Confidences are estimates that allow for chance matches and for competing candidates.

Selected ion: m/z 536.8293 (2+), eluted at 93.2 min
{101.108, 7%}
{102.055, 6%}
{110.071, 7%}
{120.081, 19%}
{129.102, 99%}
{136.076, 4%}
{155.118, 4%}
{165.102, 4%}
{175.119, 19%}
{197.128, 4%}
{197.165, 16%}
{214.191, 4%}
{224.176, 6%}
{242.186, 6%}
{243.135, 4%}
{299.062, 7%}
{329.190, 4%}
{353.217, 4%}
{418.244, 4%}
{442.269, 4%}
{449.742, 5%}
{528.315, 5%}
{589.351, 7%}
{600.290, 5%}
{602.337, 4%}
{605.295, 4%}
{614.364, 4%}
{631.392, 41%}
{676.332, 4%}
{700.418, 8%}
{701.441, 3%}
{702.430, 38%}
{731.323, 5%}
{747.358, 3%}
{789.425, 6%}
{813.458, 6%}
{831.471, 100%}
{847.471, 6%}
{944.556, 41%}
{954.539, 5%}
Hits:
- KIEAPVLFR (very high)
Error: -0.0 ppm | Bond coverage: 5 of 8 | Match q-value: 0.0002 | Measured neutral mass: 1071.644 Da
Annotated peaks:
* 831.471 = y7
* 944.556 = y8
* 631.392 = y5
* 702.430 = y6
* 175.119 = y1
* 120.081 = F immonium
* 101.108 = a1
* 813.458 = y7-H2O
* 242.186 = b2
* 224.176 = b2-H2O
* 102.055 = E immonium
* 528.315 = precursor-NH3++
* 614.364 = y5-NH3
* 442.269 = b4
* 214.191 = a2
* 197.128 = int(PV)
* 243.135 = int(IE)
* 418.244 = y3-NH3
* 353.217 = b3-H2O

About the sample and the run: Digestion enzyme: trypsin. Data acquired on Q Exactive.